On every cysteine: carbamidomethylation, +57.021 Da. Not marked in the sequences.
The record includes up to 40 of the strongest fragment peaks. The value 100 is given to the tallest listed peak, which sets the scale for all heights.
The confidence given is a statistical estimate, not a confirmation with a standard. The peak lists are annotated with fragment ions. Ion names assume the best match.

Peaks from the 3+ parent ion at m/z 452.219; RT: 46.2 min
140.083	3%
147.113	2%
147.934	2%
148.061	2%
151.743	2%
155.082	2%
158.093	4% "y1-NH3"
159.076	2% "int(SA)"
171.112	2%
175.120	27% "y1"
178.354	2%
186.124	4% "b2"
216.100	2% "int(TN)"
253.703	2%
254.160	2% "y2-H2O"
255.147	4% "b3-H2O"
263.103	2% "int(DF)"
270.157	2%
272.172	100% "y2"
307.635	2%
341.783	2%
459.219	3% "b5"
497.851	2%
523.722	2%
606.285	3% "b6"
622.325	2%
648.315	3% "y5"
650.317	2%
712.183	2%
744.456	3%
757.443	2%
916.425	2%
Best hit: GKSADFTNFDPR
Reliability: 99%
Not ruled out: n/a
Formula: C59H87N17O20
Calculated mass: 1353.6313 Da
Intensity explained: 80%
Species: Homo sapiens

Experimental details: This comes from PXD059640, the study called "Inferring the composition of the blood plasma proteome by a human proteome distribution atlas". Sampled organism(s): Homo sapiens. Protease: trypsin. Acquired on Q Exactive with HCD.